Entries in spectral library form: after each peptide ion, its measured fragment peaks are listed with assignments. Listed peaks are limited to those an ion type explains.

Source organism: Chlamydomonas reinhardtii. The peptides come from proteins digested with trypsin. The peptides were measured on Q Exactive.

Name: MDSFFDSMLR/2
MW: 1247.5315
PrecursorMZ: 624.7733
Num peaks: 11
247.079 51 b_2
334.110 14 b_3
458.222 10 y_7++
506.282 38 y_4
604.274 10 y_5-NH3
621.304 100 y_5
628.238 11 b_5
768.372 92 y_6
985.456 11 y_8-NH3
1002.467 64 y_8
1117.493 33 y_9
Est. probability: 0.99